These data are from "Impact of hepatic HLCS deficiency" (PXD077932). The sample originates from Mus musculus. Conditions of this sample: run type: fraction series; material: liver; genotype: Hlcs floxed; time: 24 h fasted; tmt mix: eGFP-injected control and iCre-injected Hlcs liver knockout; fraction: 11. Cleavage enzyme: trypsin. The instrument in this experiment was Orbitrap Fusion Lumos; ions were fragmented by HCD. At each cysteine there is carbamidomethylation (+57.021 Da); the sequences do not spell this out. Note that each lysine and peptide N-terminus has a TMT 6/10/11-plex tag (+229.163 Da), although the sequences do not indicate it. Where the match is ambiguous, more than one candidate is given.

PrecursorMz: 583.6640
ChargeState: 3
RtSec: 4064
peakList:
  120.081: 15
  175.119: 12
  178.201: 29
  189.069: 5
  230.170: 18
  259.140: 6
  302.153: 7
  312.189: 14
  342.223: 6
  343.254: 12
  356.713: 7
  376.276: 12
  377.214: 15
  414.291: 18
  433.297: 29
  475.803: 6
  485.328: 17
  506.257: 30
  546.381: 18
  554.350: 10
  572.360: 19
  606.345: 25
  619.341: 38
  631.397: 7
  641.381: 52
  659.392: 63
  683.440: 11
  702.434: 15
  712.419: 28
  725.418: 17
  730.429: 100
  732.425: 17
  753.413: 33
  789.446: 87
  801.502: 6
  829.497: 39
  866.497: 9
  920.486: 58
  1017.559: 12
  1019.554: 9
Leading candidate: IAASSAVMGLIETTR
Chance of being right: 99%
PTMs: only the fixed ones | Molecular formula: C72[13C]4H134N19[15N]O24S | Monoisotopic mass: 1747.9705 Da | Precursor error: -0.2 ppm | Share of listed intensity explained: 75% | Bond coverage: 13 of 14 | From protein: Enoyl-CoA hydratase domain-containing protein 2, mitochondrial (Echdc2, Q3TLP5) | Location: 155-169 | Organism: Mus musculus | Neutral mass: 1747.970 Da
Assigned peaks: 175.119 is y1, 189.069 is internal MG, 230.170 is cleaved tag, 259.140 is y2-17, 302.153 is internal AVM, 343.254 is b1, 377.214 is y3, 414.291 is b2, 485.328 is b3, 506.257 is y4, 554.350 is b4-18, 572.360 is b4, 619.341 is y5, 631.397 is a5, 641.381 is b5-18, 659.392 is b5, 702.434 is a6, 712.419 is b6-18, 730.429 is b6, 732.425 is y6, 789.446 is y7, 801.502 is a7, 829.497 is b7, 920.486 is y8, 1017.559 is b9, 1019.554 is y9